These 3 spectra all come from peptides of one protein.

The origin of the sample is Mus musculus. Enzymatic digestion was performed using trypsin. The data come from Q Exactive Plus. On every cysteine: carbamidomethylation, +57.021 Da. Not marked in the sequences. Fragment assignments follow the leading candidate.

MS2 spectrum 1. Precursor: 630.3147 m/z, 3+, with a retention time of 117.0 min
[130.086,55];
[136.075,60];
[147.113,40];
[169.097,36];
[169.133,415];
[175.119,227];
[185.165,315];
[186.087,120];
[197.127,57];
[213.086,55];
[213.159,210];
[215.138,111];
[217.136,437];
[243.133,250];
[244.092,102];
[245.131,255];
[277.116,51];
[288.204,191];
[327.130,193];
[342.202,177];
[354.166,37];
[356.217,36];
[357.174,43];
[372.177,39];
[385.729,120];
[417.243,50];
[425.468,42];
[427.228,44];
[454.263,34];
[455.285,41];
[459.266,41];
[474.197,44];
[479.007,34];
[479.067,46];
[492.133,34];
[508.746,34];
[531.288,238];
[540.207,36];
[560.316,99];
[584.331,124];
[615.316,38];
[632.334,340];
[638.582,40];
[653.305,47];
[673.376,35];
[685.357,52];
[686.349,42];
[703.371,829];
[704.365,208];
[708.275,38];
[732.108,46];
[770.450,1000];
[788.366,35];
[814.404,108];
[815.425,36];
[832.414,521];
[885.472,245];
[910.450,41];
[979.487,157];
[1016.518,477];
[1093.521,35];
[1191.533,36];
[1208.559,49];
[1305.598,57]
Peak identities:
- 175.119: y1 +R
- 288.204: y2 +L
- 417.243: y3 +E
- 531.288: y4 +N
- 632.334: y5 +T
- 703.371: y6 +A
- 832.414: y7 +E
- 979.487: y8 +F
- 1093.521: y9 +N
- 1208.559: y10 +D
- 1305.598: y11 +P
- 653.305: y11 2+
- 213.159: b2 +VL
- 342.202: b3 +E
- 455.285: b4 +L
- 584.331: b5 +E
- 910.450: b8 +PDN
- 685.357: y6-H2O
- 686.349: y6-NH3
- 814.404: y7-H2O
- 1191.533: y10-NH3
- 185.165: a2
- 213.086: int(PD)
- 215.138: int(LE-CO)
- 243.133: int(LE)
- 244.092: int(NE)
- 277.116: int(FE)
- 327.130: int(PDN)
- 354.166: int(ELE-H2O)
- 356.217: int(LEL)
- 357.174: int(NEL)
- 372.177: int(ELE)
- 474.197: int(PDNF)
Assignment: VLELEPDNFEATNELR, 0.99

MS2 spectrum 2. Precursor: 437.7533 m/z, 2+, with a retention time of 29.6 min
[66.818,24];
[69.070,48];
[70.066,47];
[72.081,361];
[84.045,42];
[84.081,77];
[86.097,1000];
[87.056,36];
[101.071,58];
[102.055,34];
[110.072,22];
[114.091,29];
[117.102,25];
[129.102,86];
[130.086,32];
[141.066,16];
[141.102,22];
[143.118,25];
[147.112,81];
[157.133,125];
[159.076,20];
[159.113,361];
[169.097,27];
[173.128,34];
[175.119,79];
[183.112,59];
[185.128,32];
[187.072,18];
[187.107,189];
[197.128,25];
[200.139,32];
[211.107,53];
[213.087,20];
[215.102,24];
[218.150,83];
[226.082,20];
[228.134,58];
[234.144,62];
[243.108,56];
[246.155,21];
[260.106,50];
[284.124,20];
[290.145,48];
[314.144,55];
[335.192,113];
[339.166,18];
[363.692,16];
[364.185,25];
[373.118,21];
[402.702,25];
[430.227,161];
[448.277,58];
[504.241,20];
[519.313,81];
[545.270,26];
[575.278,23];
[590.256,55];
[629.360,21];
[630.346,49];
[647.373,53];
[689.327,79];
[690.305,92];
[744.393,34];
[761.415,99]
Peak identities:
- 147.112: y1 +K
- 234.144: y2 +S
- 335.192: y3 +T
- 448.277: y4 +L
- 519.313: y5 +A
- 647.373: y6 +Q
- 761.415: y7 +N
- 228.134: b2 +IN
- 129.102: y1-H2O
- 130.086: y1-NH3
- 629.360: y6-H2O
- 630.346: y6-NH3
- 744.393: y7-NH3
- 211.107: b2-NH3
- 339.166: b3-NH3
- 200.139: a2
- 314.144: int(NQA)
- 84.045: Q-NH3 immonium
- 84.081: K-NH3 immonium
- 86.097: L/I immonium
- 87.056: N immonium
- 101.071: Q immonium
Assignment: INQALTSK, 0.99

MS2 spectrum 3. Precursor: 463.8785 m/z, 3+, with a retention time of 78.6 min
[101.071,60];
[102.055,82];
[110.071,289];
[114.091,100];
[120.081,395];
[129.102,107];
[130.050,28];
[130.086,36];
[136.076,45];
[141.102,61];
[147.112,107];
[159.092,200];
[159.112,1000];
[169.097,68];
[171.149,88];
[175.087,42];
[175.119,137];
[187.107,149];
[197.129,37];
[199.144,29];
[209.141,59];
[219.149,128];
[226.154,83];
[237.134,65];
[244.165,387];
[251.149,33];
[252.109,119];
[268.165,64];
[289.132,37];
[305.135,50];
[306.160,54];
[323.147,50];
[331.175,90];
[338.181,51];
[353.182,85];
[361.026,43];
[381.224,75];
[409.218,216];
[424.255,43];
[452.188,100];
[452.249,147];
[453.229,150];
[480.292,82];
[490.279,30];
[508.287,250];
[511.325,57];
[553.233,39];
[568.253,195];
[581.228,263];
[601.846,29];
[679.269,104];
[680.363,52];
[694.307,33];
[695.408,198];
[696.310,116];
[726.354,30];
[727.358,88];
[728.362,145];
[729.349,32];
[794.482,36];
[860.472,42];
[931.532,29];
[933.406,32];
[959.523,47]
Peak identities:
- 175.119: y1 +R
- 306.160: y2 +M
- 453.229: y3 +F
- 568.253: y4 +D
- 696.310: y5 +Q
- 252.109: b2 +HN
- 323.147: b3 +A
- 452.188: b4 +E
- 581.228: b5 +E
- 694.307: b6 +L
- 289.132: y2-NH3
- 305.135: b3-H2O
- 553.233: a5
- 101.071: Q immonium
- 102.055: E immonium
- 110.071: H immonium
- 120.081: F immonium
Assignment: HNAEELQDFMR, 0.99

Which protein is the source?
RNA polymerase II-associated protein 3 (Rpap3, Q9D706).

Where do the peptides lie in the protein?
HNAEELQDFMR (16-26), VLELEPDNFEATNELR (228-243), INQALTSK (245-252).

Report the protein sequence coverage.
covered=35; length=660 residues; coverage=5%